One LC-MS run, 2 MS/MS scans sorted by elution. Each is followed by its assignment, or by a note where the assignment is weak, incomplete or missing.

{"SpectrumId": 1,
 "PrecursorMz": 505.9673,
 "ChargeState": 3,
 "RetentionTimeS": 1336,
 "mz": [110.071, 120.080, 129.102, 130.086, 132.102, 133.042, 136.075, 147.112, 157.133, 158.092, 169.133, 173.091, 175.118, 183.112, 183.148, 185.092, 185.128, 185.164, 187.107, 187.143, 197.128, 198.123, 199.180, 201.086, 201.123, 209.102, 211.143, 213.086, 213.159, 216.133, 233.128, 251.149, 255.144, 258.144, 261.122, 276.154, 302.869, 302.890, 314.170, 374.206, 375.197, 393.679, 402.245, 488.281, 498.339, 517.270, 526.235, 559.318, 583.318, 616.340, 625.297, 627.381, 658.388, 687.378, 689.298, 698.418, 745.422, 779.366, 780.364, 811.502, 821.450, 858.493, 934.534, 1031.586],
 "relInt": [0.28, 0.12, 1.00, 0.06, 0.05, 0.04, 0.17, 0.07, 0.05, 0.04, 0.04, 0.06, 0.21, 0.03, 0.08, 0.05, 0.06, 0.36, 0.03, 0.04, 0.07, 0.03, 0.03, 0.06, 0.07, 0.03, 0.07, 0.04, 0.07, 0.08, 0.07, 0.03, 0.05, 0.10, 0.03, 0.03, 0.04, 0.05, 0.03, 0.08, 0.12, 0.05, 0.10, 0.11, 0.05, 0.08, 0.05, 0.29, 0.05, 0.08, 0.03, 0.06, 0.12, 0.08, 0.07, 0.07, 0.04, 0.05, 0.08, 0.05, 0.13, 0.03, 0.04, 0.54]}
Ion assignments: 175.118 = y1 +R, 375.197 = y3 +AQ[Deamidated], 488.281 = y4 +L, 559.318 = y5 +A, 658.388 = y6 +V, 821.450 = y7 +Y, 934.534 = y8 +L, 1031.586 = y9 +P, 213.159 = b2 +IV, 158.092 = y1-17, 185.164 = a2, 314.170 = int. LAQ[Deamidated], 374.206 = int. PLY, 136.075 = imm(Y)
Hits:
1) IVGSKPLYVALAQ[Deamidated]R (98%)
Cleavages seen: 9 of 13; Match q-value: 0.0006; Protein's organism: Mus musculus; Neutral mass: 1514.880 Da; Stretches of unproven order: I1-V2, G3-K5, A12-Q13

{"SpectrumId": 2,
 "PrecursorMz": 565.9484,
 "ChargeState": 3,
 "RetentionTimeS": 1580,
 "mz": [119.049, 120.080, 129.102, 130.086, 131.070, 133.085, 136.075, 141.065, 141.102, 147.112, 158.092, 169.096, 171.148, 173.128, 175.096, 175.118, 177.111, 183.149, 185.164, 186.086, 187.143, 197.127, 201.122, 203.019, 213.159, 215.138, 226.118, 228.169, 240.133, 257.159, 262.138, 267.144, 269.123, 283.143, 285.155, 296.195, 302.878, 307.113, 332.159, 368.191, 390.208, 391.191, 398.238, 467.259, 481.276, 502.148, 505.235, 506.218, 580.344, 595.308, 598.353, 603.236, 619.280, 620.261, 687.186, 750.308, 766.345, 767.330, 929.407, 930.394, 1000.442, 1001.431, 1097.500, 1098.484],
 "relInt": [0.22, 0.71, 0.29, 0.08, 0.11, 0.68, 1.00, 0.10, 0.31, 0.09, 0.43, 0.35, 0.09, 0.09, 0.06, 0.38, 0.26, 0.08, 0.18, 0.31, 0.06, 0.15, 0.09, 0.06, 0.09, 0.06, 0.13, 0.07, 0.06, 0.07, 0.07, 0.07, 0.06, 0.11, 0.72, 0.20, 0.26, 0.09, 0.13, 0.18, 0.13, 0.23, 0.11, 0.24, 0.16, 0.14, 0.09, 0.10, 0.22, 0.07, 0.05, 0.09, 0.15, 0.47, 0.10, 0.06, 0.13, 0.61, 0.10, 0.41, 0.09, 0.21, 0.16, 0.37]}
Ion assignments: 175.118 = y1 +R, 391.191 = y3 +SQ[Deamidated], 506.218 = y4 +D, 620.261 = y5 +N, 767.330 = y6 +F, 930.394 = y7 +Y, 1001.431 = y8 +A, 1098.484 = y9 +P, 186.086 = b2 +NA, 285.155 = b3 +V, 398.238 = b4 +I, 598.353 = b6 +TV, 603.236 = y5-17, 750.308 = y6-17, 267.144 = b3-18, 481.276 = b5-18, 580.344 = b6-18, 158.092 = a2, 257.159 = a3, 141.102 = int. PA-28, 169.096 = int. PA, 173.128 = int. TV-28, 185.164 = int. VI-28, 187.143 = int. IT-28, 197.127 = int. VP, 201.122 = int. TV, 213.159 = int. VI, 215.138 = int. IT, 332.159 = int. PAY, 120.080 = imm(F), 136.075 = imm(Y)
Hits:
1) NAVITVPAYFNDSQ[Deamidated]R (80%)
2) NAVITVPAYFN[Deamidated]DSQR (15%)
Localization is not certain.
Neutral mass: 1694.823 Da

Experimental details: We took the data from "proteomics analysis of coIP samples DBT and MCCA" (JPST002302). Sample source (organism): Mus musculus. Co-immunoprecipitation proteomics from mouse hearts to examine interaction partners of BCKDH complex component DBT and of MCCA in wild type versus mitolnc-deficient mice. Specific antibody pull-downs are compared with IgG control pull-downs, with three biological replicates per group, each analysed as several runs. Sample conditions: treatment: anti-DBT antibody pull-down. The peptides result from digestion with trypsin. MS/MS on Q Exactive, fragmentation by HCD.